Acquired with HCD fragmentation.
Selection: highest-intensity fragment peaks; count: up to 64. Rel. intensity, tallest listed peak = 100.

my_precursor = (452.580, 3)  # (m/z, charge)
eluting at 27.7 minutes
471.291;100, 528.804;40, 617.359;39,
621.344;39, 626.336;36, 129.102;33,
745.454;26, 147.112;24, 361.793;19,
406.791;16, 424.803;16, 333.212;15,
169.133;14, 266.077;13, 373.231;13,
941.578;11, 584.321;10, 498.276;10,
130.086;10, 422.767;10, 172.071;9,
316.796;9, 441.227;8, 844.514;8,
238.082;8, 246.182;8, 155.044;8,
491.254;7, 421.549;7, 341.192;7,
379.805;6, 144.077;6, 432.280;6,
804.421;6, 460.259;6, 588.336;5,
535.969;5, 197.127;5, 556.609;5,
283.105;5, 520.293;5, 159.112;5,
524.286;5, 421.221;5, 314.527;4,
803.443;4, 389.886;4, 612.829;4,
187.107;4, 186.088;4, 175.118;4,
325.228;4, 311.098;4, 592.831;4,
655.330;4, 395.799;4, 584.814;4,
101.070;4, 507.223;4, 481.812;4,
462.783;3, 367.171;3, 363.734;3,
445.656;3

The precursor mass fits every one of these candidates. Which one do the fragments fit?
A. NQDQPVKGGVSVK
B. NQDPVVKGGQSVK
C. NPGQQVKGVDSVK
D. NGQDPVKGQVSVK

Candidate D, NGQDPVKGQVSVK. Match counts for b and y ions: 5 for A, 4 for B, 4 for C and 15 for D.

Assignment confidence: 99%
Fragment annotation: 471.291 y9++; 528.804 y10++; 617.359 y6; 621.344 y12++; 129.102 y1-H2O; 745.454 y7; 147.112 y1; 333.212 y3; 169.133 PV-CO internal; 373.231 y7++; 941.578 y9; 584.321 y11-NH3++; 130.086 y1-NH3; 422.767 y8++; 172.071 b2; 844.514 y8; 246.182 y2; 155.044 b2-NH3; 144.077 a2; 432.280 y4; 197.127 PV internal; 283.105 b3-NH3; 520.293 y10-NH3++; 159.112 VS-CO internal; 612.829 y12-NH3++; 187.107 VS internal; 186.088 GQ internal; 592.831 y11++; 101.070 immonium Q